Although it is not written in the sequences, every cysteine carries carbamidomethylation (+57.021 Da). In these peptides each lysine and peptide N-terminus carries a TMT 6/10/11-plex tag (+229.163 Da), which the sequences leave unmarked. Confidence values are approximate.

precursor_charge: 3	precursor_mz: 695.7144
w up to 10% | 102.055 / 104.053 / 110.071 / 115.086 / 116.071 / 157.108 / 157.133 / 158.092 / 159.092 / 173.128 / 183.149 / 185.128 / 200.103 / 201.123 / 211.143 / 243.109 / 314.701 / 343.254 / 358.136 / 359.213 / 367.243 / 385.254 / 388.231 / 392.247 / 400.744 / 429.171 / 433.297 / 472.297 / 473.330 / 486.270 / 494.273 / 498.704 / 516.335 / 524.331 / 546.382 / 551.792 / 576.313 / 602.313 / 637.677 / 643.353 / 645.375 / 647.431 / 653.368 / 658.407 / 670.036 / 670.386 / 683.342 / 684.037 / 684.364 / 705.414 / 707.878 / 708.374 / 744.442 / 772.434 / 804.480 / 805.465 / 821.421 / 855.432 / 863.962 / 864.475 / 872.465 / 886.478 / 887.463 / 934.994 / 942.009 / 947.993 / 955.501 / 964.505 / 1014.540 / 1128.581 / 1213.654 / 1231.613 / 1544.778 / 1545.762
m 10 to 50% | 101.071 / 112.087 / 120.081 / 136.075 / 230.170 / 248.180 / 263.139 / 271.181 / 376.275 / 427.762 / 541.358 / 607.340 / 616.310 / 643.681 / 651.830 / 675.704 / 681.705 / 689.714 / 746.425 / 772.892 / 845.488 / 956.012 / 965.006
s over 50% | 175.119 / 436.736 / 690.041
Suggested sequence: ELREDVMEAIEPLRR (confidence 0.99)
Modified residues: only the fixed ones
Chemical formula: C86[13C]4H154N25[15N]O28S
Calculated mass: 2084.1251 Da
Mass error: -1.8 ppm
Explained intensity: 55%
Bonds covered: 12 of 14
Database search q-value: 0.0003
Organism: Qipengyuania flava
Measured neutral mass: 2084.121 Da
Residues the ladder does not order: E4-D5, L13-R14
Assigned peaks: 102.055: imm(E), 104.053: imm(M), 112.087: imm(R-NH3), 157.108: y1-H2O, 157.133: int(AI-CO), 158.092: y1-NH3, 175.119: y1, 183.149: int(PL-CO), 185.128: int(AI), 211.143: int(PL), 230.170: whole tag, 271.181: y4(2+), 314.701: b3(2+), 359.213: b1, 367.243: int(PLR), 392.247: y6(2+), 427.762: y7(2+), 436.736: b5(2+), 472.297: b2, 486.270: b6(2+), 524.331: y4-NH3, 541.358: y4, 551.792: b7(2+), 576.313: y14(3+), 607.340: y10(2+), 616.310: b8(2+), 651.830: b9(2+), 653.368: y5-NH3, 689.714: precursor-H2O(3+), 690.041: precursor-NH3(3+), 708.374: b10(2+), 772.892: b11(2+), 821.421: b12(2+), 855.432: b5-NH3, 863.962: y14(2+), 872.465: b5, 956.012: b14(2+), 1213.654: y10, 1231.613: b8, 1544.778: b11

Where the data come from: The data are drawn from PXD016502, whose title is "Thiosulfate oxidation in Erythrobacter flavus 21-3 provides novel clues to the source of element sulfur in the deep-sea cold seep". Sample origin: Qipengyuania flava. The peptides come from proteins digested with trypsin. Spectra were acquired by HCD fragmentation; the instrument was Q Exactive Plus.